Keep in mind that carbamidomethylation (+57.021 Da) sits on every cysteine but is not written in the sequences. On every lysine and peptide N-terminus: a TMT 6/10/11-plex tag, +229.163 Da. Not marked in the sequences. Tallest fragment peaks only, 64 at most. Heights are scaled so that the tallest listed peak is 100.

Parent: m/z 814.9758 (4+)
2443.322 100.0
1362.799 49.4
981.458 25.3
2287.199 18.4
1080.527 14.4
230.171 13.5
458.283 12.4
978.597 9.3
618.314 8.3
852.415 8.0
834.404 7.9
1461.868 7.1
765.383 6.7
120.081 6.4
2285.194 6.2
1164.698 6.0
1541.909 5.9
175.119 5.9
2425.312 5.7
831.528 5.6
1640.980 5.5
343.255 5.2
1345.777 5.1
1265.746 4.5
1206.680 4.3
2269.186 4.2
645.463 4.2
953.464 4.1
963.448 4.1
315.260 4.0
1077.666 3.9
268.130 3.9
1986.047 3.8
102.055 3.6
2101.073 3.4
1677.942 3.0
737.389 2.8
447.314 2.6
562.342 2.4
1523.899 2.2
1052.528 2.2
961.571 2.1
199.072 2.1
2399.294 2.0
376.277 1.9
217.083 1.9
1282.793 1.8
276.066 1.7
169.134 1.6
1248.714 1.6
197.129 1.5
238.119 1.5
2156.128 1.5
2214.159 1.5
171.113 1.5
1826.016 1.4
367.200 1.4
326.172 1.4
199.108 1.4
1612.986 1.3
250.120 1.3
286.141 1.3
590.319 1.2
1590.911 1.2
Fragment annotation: y1 = 376.277, y2 = 447.314, y3 = 562.342, y9 = 1248.714, b9 = 1282.793, b12 = 1541.909, b13 = 1640.980, b12-H2O = 1523.899, a13 = 1612.986, imm. E = 102.055, imm. F = 120.081, whole tag = 230.171
First choice: VKASGPGLNTTGVPASLPVEFTIDAK 90%
Calculated monoisotopic mass: 3255.8687 Da
Share of listed intensity explained: 11%
Bond coverage: 7 of 25
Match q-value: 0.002
Source protein: Filamin-A (FLNA, P21333)
Location: 1548-1573
Measured neutral mass: 3255.874 Da
Residues the ladder does not order: V1-N9, T10-G12, P14-L17, P18-I23

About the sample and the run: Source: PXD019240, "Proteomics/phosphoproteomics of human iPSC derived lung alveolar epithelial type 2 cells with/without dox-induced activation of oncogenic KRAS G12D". organism=Homo sapiens. Recorded for this sample: strain: iPSC line with NKX2-1 GFP and SFTPC tdTomato reporters; material: iPSC-derived alveolar epithelial type 2 cells; genotype: doxycycline-inducible KRAS G12D in AAVS1; extract: whole proteome; tmt mix: doxycycline vs vehicle. Cleavage enzyme: trypsin. The measurements were made on Q Exactive HF-X. These are deconvoluted peaks, so an ion of higher charge, the precursor included, can appear at its 1+ m/z.